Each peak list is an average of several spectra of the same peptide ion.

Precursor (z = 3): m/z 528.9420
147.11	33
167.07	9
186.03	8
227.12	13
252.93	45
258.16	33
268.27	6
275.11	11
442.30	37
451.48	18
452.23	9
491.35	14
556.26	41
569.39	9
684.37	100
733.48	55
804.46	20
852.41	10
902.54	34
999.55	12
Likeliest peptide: KPAEEEPATEKVEK (prob. 90%)
Modified residues: none; Elemental formula: C68H113N17O26; Theoretical neutral mass: 1583.8043 Da; Source protein: Histone H2B.1 (P30755); Protein positions: 13-26; Taxon: Zea mays
Annotated peaks: y1 (147.11), y6 (733.48), y7 (804.46), y8++ (451.48), b6 (684.37), b8 (852.41), y2-H2O (258.16), y8-H2O++ (442.30)

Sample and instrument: The sample is from Zea mays. Method used for fragmentation: HCD. MS2 resolution: low (0.5 m/z tolerance).